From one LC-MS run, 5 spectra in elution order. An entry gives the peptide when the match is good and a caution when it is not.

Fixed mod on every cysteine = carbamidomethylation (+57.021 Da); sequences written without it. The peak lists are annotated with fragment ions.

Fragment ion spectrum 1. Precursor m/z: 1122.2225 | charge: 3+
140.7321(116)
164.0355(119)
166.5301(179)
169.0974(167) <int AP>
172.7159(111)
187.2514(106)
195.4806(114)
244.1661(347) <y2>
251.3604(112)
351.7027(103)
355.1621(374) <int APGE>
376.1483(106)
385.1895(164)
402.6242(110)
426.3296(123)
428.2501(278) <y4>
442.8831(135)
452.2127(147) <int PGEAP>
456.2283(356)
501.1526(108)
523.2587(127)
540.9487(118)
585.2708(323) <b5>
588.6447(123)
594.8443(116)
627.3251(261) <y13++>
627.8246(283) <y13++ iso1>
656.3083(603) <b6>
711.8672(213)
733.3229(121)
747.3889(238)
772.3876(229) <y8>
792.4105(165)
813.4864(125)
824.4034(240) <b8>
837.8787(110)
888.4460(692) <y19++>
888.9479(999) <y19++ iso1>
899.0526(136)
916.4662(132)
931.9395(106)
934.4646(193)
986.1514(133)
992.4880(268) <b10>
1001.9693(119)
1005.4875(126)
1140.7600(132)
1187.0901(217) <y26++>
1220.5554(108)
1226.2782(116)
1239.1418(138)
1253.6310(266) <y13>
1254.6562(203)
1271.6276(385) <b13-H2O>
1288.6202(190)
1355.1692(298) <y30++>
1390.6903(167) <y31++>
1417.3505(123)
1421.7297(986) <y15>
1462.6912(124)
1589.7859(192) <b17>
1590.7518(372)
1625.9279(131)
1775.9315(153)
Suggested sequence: (carb)-AEPMLAPAPAPAEATGAPGEAPAPAAELGESAPSPK, probability 0.90
Modifications: carbamylation on the N-terminus
Calculated monoisotopic mass: 3363.6293 Da
Backbone bonds with an ion: 10 of 35

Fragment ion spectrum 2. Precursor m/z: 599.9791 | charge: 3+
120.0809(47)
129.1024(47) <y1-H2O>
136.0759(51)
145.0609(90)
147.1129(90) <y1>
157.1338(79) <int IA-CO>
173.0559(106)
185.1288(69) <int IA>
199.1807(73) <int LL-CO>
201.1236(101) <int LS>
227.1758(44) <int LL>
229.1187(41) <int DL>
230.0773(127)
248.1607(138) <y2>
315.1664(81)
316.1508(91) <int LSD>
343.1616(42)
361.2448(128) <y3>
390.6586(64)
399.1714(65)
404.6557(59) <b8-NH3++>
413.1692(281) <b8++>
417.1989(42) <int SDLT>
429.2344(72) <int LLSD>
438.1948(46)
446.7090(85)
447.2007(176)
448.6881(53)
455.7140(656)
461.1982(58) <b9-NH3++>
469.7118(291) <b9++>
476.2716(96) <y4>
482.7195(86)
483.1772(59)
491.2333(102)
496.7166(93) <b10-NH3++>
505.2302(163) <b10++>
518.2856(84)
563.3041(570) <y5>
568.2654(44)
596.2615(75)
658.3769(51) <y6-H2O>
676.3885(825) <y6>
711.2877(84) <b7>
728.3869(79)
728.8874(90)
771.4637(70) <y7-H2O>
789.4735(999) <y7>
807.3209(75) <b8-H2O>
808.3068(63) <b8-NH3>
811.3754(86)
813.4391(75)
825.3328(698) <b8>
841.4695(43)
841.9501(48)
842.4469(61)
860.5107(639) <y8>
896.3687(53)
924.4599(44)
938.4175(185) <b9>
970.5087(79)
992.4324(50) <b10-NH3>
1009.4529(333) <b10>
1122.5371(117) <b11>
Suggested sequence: (carb)-N(deam)GGLGHMNIALLSDLTK, probability 0.95
Modifications: carbamylation on the N-terminus and deamidation on N1
Calculated monoisotopic mass: 1796.9091 Da
Backbone bonds with an ion: 10 of 16

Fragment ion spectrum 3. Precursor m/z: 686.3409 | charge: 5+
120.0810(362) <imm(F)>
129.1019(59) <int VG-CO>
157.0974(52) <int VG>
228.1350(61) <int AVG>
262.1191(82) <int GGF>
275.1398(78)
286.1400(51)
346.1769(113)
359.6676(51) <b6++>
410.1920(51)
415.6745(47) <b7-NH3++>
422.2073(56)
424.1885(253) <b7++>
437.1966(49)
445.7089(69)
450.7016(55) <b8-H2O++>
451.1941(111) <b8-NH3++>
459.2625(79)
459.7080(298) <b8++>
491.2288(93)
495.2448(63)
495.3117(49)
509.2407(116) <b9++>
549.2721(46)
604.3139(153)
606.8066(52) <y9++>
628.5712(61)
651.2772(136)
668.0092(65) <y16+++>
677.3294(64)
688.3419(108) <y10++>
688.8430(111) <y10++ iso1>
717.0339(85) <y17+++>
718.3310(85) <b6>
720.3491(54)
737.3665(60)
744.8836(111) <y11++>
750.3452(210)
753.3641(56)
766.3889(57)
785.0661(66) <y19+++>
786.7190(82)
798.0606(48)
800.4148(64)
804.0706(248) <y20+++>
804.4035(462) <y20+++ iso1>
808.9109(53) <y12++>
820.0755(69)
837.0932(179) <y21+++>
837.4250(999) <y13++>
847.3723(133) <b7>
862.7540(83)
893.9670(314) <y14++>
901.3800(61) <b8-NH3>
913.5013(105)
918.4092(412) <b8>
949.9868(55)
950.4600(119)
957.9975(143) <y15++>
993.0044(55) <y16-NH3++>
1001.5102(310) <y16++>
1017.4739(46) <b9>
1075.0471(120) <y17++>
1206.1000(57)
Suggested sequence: FRQDGNEAVGGFFSQIGQLYMVHHLWAYR selected as M+1, probability 0.90
Modifications: none
Calculated monoisotopic mass: 3425.6516 Da
Backbone bonds with an ion: 14 of 28

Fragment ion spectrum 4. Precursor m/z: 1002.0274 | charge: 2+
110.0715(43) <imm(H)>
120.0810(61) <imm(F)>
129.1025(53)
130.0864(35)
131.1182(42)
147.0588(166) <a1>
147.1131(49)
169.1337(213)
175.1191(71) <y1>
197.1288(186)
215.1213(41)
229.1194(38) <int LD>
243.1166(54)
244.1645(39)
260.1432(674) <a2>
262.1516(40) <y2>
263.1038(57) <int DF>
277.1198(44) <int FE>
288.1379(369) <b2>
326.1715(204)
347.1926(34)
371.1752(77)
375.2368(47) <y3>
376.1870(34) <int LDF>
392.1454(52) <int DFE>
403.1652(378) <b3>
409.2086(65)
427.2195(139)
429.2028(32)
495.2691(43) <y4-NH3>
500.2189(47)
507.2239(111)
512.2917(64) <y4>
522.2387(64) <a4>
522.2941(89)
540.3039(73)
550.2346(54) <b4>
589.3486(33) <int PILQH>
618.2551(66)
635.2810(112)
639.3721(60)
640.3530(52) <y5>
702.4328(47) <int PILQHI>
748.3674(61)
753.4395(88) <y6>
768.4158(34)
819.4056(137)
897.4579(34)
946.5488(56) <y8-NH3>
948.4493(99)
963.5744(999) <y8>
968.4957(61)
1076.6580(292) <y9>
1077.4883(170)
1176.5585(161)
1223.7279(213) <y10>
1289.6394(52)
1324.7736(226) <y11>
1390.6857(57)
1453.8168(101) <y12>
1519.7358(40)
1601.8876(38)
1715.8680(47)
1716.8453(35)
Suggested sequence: (carb)-MLDFETFLPILQHISR, probability 0.99
Modifications: carbamylation on the N-terminus
Calculated monoisotopic mass: 2002.0346 Da
Backbone bonds with an ion: 13 of 15

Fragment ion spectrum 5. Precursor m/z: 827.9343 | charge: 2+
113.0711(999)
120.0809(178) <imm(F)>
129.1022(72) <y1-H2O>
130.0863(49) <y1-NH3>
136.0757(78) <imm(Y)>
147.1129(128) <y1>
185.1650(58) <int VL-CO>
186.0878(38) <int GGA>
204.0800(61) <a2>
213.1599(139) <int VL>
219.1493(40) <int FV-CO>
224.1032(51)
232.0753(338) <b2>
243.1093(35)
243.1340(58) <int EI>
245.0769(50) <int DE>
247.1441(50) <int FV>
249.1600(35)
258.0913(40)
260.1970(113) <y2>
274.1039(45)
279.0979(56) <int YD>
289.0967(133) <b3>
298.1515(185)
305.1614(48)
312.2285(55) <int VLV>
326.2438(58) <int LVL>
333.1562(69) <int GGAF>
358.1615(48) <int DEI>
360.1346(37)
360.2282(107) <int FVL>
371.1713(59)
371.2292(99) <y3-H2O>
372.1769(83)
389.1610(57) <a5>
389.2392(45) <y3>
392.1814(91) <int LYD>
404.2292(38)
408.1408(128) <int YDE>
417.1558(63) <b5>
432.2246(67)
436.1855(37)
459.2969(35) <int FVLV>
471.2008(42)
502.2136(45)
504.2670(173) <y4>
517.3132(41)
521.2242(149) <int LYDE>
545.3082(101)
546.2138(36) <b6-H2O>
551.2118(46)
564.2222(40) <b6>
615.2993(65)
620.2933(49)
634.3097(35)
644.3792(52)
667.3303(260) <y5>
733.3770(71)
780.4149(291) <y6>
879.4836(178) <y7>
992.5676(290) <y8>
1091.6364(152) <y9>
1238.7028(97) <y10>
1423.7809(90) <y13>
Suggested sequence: (carb)-GMGGAFVLVLYDEIK, probability 0.50; or (carb)-GMGGAFVLVLYDELK, probability 0.50
Mass alone cannot separate the I and L versions.

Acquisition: Species sampled: Homo sapiens. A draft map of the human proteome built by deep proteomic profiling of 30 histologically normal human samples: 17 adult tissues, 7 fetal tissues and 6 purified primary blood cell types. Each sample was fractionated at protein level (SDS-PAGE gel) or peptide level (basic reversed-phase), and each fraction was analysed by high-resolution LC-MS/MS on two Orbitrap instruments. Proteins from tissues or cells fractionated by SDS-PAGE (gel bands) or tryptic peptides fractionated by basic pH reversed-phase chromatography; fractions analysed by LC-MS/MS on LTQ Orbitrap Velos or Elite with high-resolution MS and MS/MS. The proteins underwent trypsin digestion. Fragmentation type: HCD.